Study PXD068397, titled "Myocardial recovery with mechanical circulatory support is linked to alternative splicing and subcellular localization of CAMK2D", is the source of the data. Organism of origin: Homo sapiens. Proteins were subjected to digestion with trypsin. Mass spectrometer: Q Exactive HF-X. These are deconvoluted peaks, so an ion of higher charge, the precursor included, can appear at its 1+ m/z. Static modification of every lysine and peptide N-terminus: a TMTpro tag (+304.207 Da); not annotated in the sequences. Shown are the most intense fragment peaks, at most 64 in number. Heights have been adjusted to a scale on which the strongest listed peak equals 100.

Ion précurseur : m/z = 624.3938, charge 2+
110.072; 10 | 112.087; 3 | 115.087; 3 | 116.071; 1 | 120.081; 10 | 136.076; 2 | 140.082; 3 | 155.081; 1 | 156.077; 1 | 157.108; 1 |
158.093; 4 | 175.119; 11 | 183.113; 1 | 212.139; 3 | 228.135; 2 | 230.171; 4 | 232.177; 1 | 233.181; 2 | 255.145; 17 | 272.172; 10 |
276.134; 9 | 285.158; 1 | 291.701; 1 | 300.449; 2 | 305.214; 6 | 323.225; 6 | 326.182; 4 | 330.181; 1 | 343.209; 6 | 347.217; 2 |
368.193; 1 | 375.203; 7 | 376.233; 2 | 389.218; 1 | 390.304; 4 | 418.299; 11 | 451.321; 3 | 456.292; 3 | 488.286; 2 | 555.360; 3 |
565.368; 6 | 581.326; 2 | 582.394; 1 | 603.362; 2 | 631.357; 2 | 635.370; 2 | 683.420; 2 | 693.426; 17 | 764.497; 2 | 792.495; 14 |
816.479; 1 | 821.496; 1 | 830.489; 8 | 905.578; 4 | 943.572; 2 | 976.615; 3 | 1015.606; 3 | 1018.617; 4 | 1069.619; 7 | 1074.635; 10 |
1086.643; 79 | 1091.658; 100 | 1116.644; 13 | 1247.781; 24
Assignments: 112.09: imm. R-NH3; 120.08: imm. F; 157.11: y1-H2O+; 158.09: y1-NH3+; 175.12: y1+; 255.15: y2-NH3+; 272.17: y2+; 305.21: whole tag; 326.18: y3-NH3+; 343.21: y3+; 375.20: FQV internal; 390.30: a1+; 418.30: b1+; 456.29: y4+; 488.29: FQVL internal; 555.36: y5+; 565.37: b2+; 683.42: y6+; 693.43: b3+; 764.50: a4+; 792.50: b4+; 830.49: y7+; 905.58: b5+; 976.62: b6+; 1247.78: precursor+
Candidate: LFQVLAPR [99%]
PTMs: only the fixed ones
Elemental formula: C53[13C]7H99N13[15N]2O13
Error: +0.7 ppm
Bond coverage: 7 of 7
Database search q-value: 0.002
Source protein: Large ribosomal subunit protein bL17m (MRPL17, Q9NRX2)
Residues: 89-96
Observed mass: 1246.773 Da
Order not fixed by the main ion series: none